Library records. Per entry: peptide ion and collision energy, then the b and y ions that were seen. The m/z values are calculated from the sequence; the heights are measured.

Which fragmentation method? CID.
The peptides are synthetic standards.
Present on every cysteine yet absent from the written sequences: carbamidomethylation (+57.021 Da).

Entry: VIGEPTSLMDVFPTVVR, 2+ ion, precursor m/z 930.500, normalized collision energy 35
270.181; 1 (b_3)
274.187; 1 (y_2)
373.256; 2 (y_3)
399.224; 14 (b_4)
466.764; 1 (y_8(2+))
474.303; 2 (y_4)
496.277; 1 (b_5)
532.284; 1 (y_9(2+))
571.356; 86 (y_5)
588.826; 1 (y_10(2+))
597.324; 2 (b_6)
632.342; 1 (y_11(2+))
684.356; 6 (b_7)
718.425; 91 (y_6)
731.392; 100 (y_13(2+))
795.913; 7 (y_14(2+))
797.440; 21 (b_8)
817.493; 27 (y_7)
824.424; 23 (y_15(2+))
880.966; 6 (y_16(2+))
932.520; 1 (y_8)
1043.508; 10 (b_10)
1063.560; 52 (y_9)
1142.576; 38 (b_11)
1176.645; 16 (y_10)
1263.677; 11 (y_11)
1289.645; 34 (b_12)
1364.724; 3 (y_12)
1386.697; 1 (b_13)
1461.777; 91 (y_13)
1487.745; 2 (b_14)
1586.813; 5 (b_15)
1590.820; 1 (y_14)
1647.841; 6 (y_15)
1685.882; 4 (b_16)

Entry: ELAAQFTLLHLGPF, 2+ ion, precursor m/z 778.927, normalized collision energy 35
243.134; 1 (b_2)
263.139; 47 (y_2)
314.171; 4 (b_3)
320.160; 11 (y_3)
385.208; 6 (b_4)
433.245; 21 (y_4)
513.267; 15 (b_5)
562.809; 2 (b_10(2+))
570.303; 100 (y_5)
586.827; 6 (y_10(2+))
619.351; 1 (b_11(2+))
622.345; 10 (y_11(2+))
657.864; 16 (y_12(2+))
660.335; 16 (b_6)
683.388; 59 (y_6)
696.388; 5 (b_13(2+))
714.406; 3 (y_13(2+))
761.383; 33 (b_7)
796.472; 46 (y_7)
874.467; 23 (b_8)
897.519; 67 (y_8)
987.551; 38 (b_9)
1044.588; 84 (y_9)
1124.610; 48 (b_10)
1172.646; 36 (y_10)
1237.694; 27 (b_11)
1243.683; 13 (y_11)
1294.715; 55 (b_12)
1314.720; 7 (y_12)
1391.768; 1 (b_13)

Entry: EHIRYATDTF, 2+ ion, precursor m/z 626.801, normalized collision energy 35
267.109; 32 (b_2)
267.134; 32 (y_2)
350.182; 1 (b_5(2+))
380.193; 13 (b_3)
382.161; 6 (y_3)
385.701; 2 (b_6(2+))
436.225; 4 (b_7(2+))
437.209; 1 (y_7(2+))
483.209; 15 (y_4)
493.738; 31 (b_8(2+))
493.751; 31 (y_8(2+))
536.294; 13 (b_4)
544.262; 100 (b_9(2+))
554.246; 6 (y_5)
562.280; 17 (y_9(2+))
699.357; 7 (b_5)
717.309; 8 (y_6)
770.394; 28 (b_6)
871.442; 16 (b_7)
873.410; 26 (y_7)
986.469; 40 (b_8)
986.494; 40 (y_8)
1087.517; 6 (b_9)
1123.553; 1 (y_9)